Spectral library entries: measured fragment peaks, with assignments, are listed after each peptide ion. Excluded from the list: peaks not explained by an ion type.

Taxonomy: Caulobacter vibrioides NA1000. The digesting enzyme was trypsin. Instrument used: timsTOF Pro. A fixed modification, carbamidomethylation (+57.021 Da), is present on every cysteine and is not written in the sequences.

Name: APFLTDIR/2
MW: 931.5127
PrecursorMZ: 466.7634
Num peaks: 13
245.126 7 internal PF
271.175 4 y2-NH3
288.201 53 y2
316.166 4 b3
358.211 4 internal PFL
373.709 5 y6-H2O++
403.227 4 y3
504.276 62 y4
512.286 6 b5-H2O
574.283 4 internal PFLTD
617.360 65 y5
764.430 100 y6
861.480 28 y7
Estimated probability: 0.99

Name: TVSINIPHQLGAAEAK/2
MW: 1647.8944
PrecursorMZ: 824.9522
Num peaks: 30
201.122 2 b2
218.149 2 y2
270.144 3 b3-H2O
288.156 3 b3
315.166 8 internal SIN
329.181 2 y3-H2O
383.230 6 b4-H2O
418.230 3 y4
428.251 2 internal SINI
476.262 2 internal IPHQ
497.275 3 b5-H2O
498.255 2 b5-NH3
511.275 10 y10++
515.283 12 b5
546.289 7 y6
600.374 4 a6
610.354 10 b6-H2O
628.364 10 b6
659.370 5 y7
725.414 3 b7
787.424 3 y8
924.491 5 y9
1021.541 45 y10
1134.619 4 y11
1230.652 2 y12-H2O
1248.667 4 y12
1361.757 5 y13
1431.756 4 b14
1448.791 14 y14
1648.899 100 precursor
Estimated probability: 0.99

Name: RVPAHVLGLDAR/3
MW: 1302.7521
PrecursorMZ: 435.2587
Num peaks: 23
228.177 2 a2
239.150 2 b2-NH3
246.154 28 y2
272.656 2 b5-NH3++
330.699 4 b6++
344.160 2 y3-NH3
353.225 6 b3
357.177 3 internal GLDA
361.183 2 y3
396.271 51 a4
407.241 2 b4-NH3
424.266 100 b4
440.752 1 y8++
474.268 4 y4
514.259 3 y5-NH3
531.286 29 y5
533.328 33 a5
561.325 56 b5
626.352 5 y6-H2O
632.395 6 a6
644.370 54 y6
660.396 5 b6
743.437 22 y7
Estimated probability: 0.99

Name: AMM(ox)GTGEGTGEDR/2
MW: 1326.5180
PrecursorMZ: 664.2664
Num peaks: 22
273.119 10 y2-NH3
290.141 7 y2
350.123 9 b3
401.179 7 y3-H2O
407.145 8 b4
452.192 11 y9-H2O++
490.181 10 b5-H2O
508.190 12 b5
531.228 16 y11-CH4SO++
554.218 16 y11-H2O++
563.228 100 y11++
565.215 9 b6
577.263 17 y5
634.283 61 y6
820.339 62 y8
852.327 10 b9
921.398 46 y9
978.408 83 y10
1061.446 12 y11-CH4SO
1107.441 47 y11-H2O
1125.447 41 y11
1256.479 44 y12
Estimated probability: 0.99